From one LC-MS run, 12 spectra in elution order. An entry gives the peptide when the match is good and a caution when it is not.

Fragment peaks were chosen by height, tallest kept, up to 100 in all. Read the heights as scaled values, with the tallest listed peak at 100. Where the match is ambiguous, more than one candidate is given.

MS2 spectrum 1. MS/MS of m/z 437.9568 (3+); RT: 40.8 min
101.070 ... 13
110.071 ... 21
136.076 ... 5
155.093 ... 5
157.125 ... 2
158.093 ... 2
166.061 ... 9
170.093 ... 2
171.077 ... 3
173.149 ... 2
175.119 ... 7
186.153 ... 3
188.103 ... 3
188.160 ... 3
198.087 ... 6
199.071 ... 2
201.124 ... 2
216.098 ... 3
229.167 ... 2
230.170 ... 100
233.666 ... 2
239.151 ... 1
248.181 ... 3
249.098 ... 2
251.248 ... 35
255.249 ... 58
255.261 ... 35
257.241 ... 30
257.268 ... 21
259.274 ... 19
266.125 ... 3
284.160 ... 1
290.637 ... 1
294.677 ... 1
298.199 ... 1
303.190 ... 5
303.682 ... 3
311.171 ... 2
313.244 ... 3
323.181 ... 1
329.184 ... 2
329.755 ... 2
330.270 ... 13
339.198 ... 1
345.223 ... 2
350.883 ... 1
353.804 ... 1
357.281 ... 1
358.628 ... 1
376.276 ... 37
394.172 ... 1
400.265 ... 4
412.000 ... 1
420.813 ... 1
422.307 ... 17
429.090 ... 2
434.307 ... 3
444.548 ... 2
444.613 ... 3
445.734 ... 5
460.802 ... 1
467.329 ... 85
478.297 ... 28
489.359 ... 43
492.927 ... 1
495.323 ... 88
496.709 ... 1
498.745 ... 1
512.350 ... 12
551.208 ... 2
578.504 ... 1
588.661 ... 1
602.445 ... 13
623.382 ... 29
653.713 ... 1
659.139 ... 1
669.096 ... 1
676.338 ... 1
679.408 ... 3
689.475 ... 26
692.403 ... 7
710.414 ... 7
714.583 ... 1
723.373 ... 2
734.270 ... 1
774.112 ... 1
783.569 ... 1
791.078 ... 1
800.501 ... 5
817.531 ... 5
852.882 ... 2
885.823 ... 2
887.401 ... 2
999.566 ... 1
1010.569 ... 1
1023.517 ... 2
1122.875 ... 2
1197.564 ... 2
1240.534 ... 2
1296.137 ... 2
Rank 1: K(+229.16)HQSLLK(+229.16) [80%]
Observed mass: 1310.849 Da
Matched peaks:
y1: 376.28
y2: 489.36
y3: 602.45
y4: 689.48
y5: 817.53
b2: 495.32
b3: 623.38
b4: 710.41
y5-NH3: 800.50
y5-H2O++: 400.27
b2-NH3: 478.30
b3-H2O++: 303.19
b3-NH3++: 303.68
b4-H2O: 692.40
a1: 330.27
a2: 467.33
internal-QS-CO: 188.10
internal-QS-H2O: 198.09
internal-SL: 201.12
internal-QS: 216.10
internal-HQ: 266.13
internal-QSL-H2O: 311.17
internal-QSL: 329.18
Q immonium: 101.07
H immonium: 110.07
whole tag: 230.17

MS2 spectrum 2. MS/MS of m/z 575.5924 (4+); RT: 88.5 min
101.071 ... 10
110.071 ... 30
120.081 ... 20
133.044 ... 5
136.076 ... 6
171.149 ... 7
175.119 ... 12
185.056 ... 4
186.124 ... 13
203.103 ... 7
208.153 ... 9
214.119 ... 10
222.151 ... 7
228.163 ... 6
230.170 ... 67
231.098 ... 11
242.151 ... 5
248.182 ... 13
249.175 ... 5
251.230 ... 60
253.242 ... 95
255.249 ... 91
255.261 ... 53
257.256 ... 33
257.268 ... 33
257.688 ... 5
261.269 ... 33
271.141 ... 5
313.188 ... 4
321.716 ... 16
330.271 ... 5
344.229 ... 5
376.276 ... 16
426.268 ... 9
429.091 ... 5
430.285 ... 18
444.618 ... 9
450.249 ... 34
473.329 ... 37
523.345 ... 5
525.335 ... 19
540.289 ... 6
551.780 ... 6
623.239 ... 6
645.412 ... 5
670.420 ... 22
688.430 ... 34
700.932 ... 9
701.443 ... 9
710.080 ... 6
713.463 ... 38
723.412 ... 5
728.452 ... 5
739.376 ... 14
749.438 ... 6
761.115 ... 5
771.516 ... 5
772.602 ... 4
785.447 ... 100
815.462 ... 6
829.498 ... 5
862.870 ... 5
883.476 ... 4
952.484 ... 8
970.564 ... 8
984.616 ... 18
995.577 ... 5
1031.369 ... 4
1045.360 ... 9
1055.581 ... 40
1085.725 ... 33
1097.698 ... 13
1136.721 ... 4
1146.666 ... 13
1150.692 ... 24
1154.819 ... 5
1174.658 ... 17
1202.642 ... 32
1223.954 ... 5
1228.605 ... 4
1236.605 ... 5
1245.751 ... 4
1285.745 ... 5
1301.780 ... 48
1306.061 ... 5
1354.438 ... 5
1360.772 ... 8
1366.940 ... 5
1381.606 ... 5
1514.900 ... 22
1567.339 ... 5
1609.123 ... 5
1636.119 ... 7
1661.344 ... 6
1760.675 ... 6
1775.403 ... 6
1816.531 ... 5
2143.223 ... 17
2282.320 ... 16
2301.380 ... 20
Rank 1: (+229.16)-RGVQN(+0.98)NVGFIQLNRPK(+229.16) [95%]
Intensity explained: 35%
Species: Cyprinodon variegatus
Observed mass: 2298.340 Da
Matched peaks:
y1: 376.28
y2: 473.33
y6: 984.62
y7: 1097.70
y9: 1301.78
y10++: 700.93
y11: 1514.90
y12++: 815.46
b2++: 222.15
b4: 670.42
b5: 785.45
b6++: 450.25
b8: 1055.58
b9: 1202.64
y11-NH3++: 749.44
b2-NH3: 426.27
b3-NH3: 525.34
a9: 1174.66
internal-NVG: 271.14
Q immonium: 101.07
F immonium: 120.08
whole tag: 230.17

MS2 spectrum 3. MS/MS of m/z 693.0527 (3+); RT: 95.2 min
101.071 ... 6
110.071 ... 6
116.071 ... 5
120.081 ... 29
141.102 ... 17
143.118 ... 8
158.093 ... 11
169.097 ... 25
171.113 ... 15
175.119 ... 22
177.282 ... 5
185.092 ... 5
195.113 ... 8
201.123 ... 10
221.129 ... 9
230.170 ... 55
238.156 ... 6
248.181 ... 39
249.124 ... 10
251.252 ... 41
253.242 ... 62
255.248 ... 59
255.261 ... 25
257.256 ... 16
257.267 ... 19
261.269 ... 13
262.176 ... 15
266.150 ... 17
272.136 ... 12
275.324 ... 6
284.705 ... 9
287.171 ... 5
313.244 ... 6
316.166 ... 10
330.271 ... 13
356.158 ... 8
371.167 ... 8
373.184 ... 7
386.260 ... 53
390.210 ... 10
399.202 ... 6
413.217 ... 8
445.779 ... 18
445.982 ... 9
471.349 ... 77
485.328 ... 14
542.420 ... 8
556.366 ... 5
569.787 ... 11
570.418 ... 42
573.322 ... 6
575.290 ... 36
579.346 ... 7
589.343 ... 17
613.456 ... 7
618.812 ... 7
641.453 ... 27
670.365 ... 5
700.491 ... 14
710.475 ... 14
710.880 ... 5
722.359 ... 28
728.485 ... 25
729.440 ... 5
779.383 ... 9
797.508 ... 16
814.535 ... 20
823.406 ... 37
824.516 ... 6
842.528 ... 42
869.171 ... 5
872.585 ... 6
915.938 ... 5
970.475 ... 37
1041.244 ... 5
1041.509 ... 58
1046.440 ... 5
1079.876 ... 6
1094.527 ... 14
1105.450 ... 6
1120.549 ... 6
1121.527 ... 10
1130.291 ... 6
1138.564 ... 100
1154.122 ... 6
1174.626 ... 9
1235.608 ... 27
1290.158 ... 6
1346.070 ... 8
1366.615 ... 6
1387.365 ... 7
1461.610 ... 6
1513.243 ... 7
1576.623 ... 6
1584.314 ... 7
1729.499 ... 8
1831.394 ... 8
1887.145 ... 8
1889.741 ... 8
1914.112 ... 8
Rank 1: LK(+229.16)VASNPPAFTFGQTNR [99%]
Intensity explained: 55%
Species: Cyprinodon variegatus
Observed mass: 2076.136 Da
Matched peaks:
y1: 175.12
y3: 390.21
y5: 575.29
y6: 722.36
y7: 823.41
y8: 970.48
y9: 1041.51
y10: 1138.56
y10++: 569.79
y11: 1235.61
b2: 471.35
b3: 570.42
b4: 641.45
b5: 728.49
b6: 842.53
y1-NH3: 158.09
y2-NH3: 272.14
y3-NH3: 373.18
y10-H2O: 1120.55
b5-H2O: 710.48
b6-H2O: 824.52
a3: 542.42
a4: 613.46
a5: 700.49
a6: 814.54
internal-PA-CO: 141.10
internal-VA-CO: 143.12
internal-PA: 169.10
internal-VA: 171.11
internal-PP: 195.11
internal-FT-CO: 221.13
internal-FT: 249.12
internal-PPA: 266.15
internal-PAF: 316.17
internal-PPAF: 413.22
Q immonium: 101.07
F immonium: 120.08
whole tag: 230.17

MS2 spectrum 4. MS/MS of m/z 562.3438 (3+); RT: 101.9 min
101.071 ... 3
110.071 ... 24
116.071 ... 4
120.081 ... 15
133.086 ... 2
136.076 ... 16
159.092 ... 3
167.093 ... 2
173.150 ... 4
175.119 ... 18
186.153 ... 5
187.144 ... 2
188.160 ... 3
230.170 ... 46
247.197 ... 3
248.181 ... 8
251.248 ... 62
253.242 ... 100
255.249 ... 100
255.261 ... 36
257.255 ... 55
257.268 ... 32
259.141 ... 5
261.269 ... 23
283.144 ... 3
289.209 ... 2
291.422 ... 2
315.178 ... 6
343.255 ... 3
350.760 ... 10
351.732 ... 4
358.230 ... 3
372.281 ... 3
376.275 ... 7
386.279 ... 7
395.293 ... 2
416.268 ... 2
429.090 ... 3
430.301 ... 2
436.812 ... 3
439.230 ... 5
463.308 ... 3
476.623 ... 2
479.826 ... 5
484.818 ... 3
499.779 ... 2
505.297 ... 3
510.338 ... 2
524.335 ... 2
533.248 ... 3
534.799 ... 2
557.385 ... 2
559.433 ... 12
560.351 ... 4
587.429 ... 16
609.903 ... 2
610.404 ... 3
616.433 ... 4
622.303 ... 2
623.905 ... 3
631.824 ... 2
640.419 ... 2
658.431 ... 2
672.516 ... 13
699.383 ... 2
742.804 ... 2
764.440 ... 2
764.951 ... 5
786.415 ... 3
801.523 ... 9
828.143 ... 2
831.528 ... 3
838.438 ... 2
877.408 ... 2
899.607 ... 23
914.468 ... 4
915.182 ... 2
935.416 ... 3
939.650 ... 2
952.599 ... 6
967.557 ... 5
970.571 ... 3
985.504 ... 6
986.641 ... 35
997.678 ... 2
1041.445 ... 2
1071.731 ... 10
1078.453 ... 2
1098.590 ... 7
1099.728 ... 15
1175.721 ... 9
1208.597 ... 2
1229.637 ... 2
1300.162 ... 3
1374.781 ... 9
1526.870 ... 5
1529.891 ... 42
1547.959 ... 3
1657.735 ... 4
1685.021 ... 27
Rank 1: (+229.16)-K(+229.16)LAQSLFYTR [99%]
Intensity explained: 30%
Species: Cyprinodon variegatus
Observed mass: 1684.010 Da
Termini: one end was not made by the enzyme
Matched peaks:
y1: 175.12
y3: 439.23
y5: 699.38
y6: 786.42
y7: 914.47
y8: 985.50
y9: 1098.59
b1: 587.43
b2++: 350.76
b3++: 386.28
b4: 899.61
b5: 986.64
b6: 1099.73
b7++: 623.91
y2-NH3: 259.14
b5-H2O++: 484.82
a1: 559.43
a2: 672.52
a6: 1071.73
prec: 1685.02
Q immonium: 101.07
F immonium: 120.08
Y immonium: 136.08
whole tag: 230.17

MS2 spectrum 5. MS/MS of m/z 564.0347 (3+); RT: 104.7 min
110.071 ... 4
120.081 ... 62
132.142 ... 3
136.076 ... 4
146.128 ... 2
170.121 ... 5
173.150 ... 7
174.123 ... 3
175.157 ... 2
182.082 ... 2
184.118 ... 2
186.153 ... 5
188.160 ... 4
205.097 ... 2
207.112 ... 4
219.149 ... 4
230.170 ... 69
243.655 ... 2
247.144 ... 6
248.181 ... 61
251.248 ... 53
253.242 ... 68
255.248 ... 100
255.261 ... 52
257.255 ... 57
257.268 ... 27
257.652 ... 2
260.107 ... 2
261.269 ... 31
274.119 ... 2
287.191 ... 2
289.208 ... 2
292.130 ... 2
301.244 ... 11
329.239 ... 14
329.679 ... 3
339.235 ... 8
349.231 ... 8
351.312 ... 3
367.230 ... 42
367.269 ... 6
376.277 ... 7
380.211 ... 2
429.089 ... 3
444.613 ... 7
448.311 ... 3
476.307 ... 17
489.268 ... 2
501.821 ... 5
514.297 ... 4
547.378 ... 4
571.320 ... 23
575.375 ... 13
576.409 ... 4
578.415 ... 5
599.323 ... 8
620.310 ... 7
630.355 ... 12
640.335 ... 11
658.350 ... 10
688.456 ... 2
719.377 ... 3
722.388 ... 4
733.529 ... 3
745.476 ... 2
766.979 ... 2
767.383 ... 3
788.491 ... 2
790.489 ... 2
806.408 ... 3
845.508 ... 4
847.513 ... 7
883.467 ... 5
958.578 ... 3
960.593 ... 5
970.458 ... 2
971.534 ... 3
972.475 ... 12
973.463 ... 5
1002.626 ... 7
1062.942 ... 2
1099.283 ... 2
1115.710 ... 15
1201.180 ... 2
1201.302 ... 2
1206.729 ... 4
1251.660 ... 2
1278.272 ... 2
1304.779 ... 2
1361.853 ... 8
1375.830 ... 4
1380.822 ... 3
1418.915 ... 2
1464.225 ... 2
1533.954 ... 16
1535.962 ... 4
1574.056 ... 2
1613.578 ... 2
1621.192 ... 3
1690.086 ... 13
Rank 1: (+229.16)-VFVIGPDK(+229.16)K(+229.16) [80%]
Observed mass: 1689.082 Da
Matched peaks:
y1: 376.28
y2: 733.53
y2++: 367.27
y5: 1002.63
y5++: 501.82
y6: 1115.71
y8: 1361.85
b1: 329.24
b2: 476.31
b3: 575.38
b4: 688.46
b5: 745.48
a1: 301.24
a2: 448.31
a3: 547.38
prec: 1690.09
F immonium: 120.08
whole tag: 230.17

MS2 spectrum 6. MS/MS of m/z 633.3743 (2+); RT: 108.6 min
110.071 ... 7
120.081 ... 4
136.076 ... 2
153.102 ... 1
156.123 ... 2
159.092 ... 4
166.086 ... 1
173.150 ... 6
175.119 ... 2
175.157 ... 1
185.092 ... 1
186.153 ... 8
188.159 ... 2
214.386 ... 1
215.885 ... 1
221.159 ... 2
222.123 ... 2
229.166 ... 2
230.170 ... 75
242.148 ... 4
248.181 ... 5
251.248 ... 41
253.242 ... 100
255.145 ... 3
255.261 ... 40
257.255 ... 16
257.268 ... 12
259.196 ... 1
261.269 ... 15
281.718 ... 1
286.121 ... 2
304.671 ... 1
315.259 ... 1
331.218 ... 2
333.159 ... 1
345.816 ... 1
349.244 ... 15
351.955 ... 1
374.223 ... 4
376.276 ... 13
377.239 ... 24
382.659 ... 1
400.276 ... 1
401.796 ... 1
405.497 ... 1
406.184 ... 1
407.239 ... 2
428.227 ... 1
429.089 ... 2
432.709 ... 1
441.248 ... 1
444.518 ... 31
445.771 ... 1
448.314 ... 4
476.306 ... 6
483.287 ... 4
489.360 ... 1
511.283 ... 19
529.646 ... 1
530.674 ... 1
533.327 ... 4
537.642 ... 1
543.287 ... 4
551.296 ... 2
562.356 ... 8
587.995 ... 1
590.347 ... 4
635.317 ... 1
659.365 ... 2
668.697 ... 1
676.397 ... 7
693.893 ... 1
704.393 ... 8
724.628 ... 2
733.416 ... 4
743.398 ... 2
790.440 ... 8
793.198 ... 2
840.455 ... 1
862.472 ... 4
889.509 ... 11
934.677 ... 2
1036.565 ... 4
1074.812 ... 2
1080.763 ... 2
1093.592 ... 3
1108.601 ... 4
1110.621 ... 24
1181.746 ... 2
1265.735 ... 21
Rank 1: (+229.16)-FVGGNWK(+229.16) [99%]
Intensity explained: 34%
Observed mass: 1264.734 Da
Termini: one end was not made by the enzyme
Matched peaks:
y1: 376.28
y2: 562.36
y3: 676.40
y4: 733.42
y5: 790.44
y6: 889.51
b1: 377.24
b2: 476.31
b3: 533.33
b4: 590.35
b5: 704.39
y3-NH3: 659.37
a1: 349.24
a2: 448.31
prec: 1265.74
F immonium: 120.08
W immonium: 159.09
whole tag: 230.17

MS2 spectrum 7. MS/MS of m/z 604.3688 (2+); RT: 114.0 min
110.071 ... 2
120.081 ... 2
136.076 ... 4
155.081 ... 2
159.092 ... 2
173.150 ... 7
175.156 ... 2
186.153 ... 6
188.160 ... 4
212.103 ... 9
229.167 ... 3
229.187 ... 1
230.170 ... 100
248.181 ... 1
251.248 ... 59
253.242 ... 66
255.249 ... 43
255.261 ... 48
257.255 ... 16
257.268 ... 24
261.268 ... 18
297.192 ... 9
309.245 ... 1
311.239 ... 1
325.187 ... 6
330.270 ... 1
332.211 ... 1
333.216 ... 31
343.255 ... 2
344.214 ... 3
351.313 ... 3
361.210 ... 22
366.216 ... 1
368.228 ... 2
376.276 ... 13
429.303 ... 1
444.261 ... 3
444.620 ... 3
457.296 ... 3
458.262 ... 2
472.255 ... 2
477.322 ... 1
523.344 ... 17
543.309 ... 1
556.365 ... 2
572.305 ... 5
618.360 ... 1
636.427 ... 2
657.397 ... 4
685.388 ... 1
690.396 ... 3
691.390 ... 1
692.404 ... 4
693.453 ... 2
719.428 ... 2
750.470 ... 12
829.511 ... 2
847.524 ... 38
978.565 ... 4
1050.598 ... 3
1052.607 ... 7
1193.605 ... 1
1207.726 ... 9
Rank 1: (+229.16)-MPGGIFK(+229.16) [99%]
Intensity explained: 43%
Observed mass: 1206.723 Da
Termini: one end was not made by the enzyme
Matched peaks:
y1: 376.28
y2: 523.34
y3: 636.43
y4: 693.45
y5: 750.47
y6: 847.52
b1: 361.21
b2: 458.26
b4: 572.31
b5: 685.39
a1: 333.22
a5: 657.40
prec: 1207.73
internal-PGG: 212.10
internal-PGGI: 325.19
internal-PGGIF: 472.26
F immonium: 120.08
whole tag: 230.17

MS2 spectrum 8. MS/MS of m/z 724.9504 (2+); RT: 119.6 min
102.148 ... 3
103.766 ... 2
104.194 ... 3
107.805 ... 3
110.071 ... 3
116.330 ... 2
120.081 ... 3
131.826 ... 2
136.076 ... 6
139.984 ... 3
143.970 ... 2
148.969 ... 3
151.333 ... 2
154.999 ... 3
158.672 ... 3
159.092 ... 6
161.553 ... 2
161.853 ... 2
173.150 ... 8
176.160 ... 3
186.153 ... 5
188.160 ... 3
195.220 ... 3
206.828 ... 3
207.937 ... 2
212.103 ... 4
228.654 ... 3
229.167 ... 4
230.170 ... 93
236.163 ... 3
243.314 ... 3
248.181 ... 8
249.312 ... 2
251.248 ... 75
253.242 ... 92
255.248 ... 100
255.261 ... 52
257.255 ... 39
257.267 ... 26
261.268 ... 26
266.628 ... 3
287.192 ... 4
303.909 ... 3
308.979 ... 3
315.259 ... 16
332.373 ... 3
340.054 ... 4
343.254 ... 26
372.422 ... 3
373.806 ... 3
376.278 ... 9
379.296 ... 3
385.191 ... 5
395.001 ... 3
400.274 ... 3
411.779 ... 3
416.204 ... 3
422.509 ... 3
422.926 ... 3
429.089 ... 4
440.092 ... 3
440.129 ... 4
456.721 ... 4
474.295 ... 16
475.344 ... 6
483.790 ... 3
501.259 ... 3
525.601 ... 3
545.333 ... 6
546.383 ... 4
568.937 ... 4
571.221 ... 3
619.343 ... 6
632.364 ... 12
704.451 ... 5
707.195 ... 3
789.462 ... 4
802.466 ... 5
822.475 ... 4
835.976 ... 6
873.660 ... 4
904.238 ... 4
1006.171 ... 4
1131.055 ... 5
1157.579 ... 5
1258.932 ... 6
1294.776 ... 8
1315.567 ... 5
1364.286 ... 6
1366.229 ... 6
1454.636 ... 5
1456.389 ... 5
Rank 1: (+229.16)-IMASLGTAVK(+229.16) [90%]
Intensity explained: 22%
Species: Cyprinodon variegatus
Observed mass: 1447.886 Da
Termini: one end was not made by the enzyme
Matched peaks:
y1: 376.28
y2: 475.34
y3: 546.38
y5: 704.45
b1: 343.25
b2: 474.30
b3: 545.33
b4: 632.36
b6: 802.47
a1: 315.26
whole tag: 230.17

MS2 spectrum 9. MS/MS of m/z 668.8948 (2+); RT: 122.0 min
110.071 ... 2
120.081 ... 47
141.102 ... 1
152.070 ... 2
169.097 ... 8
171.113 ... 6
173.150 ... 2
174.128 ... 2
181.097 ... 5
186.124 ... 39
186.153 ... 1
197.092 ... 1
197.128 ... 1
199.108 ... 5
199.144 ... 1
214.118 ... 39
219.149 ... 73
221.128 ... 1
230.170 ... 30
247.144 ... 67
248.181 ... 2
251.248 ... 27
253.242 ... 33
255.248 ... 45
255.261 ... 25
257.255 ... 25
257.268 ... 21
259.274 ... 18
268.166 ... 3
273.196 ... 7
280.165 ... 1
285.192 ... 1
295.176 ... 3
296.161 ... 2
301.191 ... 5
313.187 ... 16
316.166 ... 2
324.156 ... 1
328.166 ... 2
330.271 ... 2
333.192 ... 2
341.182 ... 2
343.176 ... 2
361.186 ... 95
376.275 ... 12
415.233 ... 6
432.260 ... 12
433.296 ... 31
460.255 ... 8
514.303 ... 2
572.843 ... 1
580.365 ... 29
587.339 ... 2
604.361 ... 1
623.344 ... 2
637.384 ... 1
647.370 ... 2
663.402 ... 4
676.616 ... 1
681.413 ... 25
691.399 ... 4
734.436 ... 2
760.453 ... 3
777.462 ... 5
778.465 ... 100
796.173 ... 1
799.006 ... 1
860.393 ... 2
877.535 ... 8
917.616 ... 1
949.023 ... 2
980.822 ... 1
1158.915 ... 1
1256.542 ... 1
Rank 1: FVNVVPTFGK(+229.16) [99%]
Intensity explained: 70%
Species: Cyprinodon variegatus
Observed mass: 1335.775 Da
Matched peaks:
y1: 376.28
y2: 433.30
y3: 580.37
y4: 681.41
y5: 778.47
y6: 877.54
b2: 247.14
b3: 361.19
b4: 460.26
y4-H2O: 663.40
y5-H2O: 760.45
b3-H2O: 343.18
a2: 219.15
a3: 333.19
a4: 432.26
internal-PT-CO: 171.11
internal-PT-H2O: 181.10
internal-VN-CO: 186.12
internal-VP: 197.13
internal-PT: 199.11
internal-VV: 199.14
internal-VN: 214.12
internal-VNV: 313.19
F immonium: 120.08
whole tag: 230.17

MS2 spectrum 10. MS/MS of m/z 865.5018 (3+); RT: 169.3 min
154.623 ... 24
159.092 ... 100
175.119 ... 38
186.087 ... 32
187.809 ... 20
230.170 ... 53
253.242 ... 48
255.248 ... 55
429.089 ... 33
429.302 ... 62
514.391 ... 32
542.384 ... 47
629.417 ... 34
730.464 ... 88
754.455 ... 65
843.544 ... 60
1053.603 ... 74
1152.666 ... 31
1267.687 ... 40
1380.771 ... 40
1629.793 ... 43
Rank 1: K(+229.16)AISTLWGQIDVGEIGPQALIR [98%]
Intensity explained: 78%
Species: Cyprinodon variegatus
Observed mass: 2593.484 Da
Matched peaks:
y1: 175.12
y7: 754.46
y10: 1053.60
y11: 1152.67
y12: 1267.69
y13: 1380.77
b2: 429.30
b3: 542.38
b4: 629.42
b5: 730.46
b6: 843.54
a3: 514.39
internal-GQ: 186.09
W immonium: 159.09
whole tag: 230.17

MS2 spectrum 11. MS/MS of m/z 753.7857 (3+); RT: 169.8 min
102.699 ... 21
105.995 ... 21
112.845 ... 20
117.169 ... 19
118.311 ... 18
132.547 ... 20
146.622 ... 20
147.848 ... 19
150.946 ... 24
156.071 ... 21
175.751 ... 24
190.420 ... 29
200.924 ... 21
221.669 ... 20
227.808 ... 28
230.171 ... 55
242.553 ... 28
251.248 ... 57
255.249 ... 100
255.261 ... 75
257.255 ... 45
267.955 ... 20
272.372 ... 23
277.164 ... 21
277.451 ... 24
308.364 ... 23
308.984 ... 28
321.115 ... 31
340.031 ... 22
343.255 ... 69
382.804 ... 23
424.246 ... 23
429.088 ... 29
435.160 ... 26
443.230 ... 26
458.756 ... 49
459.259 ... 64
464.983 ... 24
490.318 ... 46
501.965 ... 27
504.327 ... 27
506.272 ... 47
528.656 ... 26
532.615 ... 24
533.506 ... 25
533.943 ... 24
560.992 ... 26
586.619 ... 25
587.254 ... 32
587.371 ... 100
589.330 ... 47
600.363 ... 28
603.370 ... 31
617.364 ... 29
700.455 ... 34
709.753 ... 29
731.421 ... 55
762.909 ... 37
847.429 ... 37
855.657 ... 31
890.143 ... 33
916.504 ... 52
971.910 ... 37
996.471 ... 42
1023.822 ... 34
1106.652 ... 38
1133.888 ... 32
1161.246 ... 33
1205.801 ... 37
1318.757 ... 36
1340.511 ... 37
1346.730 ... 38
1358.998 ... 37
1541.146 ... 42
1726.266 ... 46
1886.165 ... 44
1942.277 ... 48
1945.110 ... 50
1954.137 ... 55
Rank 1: (+229.16)-LPYQQGVSMLIVLPNK(+229.16) isolated at M+1 [99%]
Intensity explained: 17%
Species: Cyprinodon variegatus
Observed mass: 2258.335 Da (M+1 peak)
Matched peaks:
y2: 490.32
y3: 587.37
y4: 700.46
b1: 343.26
b3: 603.37
b4: 731.42
b6: 916.50
b10: 1346.73
whole tag: 230.17

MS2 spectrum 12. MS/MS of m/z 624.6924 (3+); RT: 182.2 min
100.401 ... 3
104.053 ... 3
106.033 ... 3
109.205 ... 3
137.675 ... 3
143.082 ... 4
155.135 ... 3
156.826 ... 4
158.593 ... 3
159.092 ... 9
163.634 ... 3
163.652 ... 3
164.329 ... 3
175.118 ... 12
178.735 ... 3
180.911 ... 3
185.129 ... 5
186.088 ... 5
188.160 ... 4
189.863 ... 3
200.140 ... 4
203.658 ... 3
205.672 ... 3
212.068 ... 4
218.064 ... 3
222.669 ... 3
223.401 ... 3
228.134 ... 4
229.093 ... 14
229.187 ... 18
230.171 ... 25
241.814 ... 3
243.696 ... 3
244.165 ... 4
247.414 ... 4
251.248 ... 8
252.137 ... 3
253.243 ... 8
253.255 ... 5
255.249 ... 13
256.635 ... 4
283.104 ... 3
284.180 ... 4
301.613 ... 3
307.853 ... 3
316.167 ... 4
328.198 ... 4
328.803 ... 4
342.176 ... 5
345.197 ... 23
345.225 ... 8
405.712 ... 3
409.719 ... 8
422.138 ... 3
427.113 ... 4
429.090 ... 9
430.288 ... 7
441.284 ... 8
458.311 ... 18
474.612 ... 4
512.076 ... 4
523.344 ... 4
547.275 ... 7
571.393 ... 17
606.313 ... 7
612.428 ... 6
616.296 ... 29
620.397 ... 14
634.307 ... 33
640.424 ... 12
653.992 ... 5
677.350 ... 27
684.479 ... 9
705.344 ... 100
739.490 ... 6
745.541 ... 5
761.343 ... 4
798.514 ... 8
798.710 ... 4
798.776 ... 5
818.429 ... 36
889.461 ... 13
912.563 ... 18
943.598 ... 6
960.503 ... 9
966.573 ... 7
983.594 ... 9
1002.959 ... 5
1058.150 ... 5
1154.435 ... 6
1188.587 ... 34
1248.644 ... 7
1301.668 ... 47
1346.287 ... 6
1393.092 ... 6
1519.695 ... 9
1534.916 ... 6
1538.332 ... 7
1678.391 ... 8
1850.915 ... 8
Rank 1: (+229.16)-N(+0.98)AMSALAANNLLLGLR [99%]
Intensity explained: 61%
Species: Cyprinodon variegatus
Observed mass: 1871.055 Da
Matched peaks:
y1: 175.12
y3: 345.23
y4: 458.31
y5: 571.39
y6: 684.48
y7: 798.51
y8: 912.56
y9: 983.59
b1: 345.20
b3: 547.28
b4: 634.31
b5: 705.34
b6: 818.43
b7: 889.46
b8: 960.50
b10: 1188.59
b11: 1301.67
y3-NH3: 328.20
y4-NH3: 441.28
y9-NH3: 966.57
b4-H2O: 616.30
a4: 606.31
a5: 677.35
internal-AA: 143.08
internal-AL: 185.13
internal-AN: 186.09
internal-NL-CO: 200.14
internal-NL: 228.13
internal-NN: 229.09
internal-NNL: 342.18
M immonium: 104.05
whole tag: 230.17

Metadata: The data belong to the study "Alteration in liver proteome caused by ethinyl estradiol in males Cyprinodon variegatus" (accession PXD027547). Taxon: Cyprinodon variegatus. Recorded for this sample: run type: fraction series; material: liver; sex: male; TMT mix: 5 ethinyl estradiol 100 ng/L pools and 5 solvent control (DMSO) pools; time: 7 days exposure. Proteins were cut into peptides with trypsin. Which instrument? LTQ Orbitrap Elite.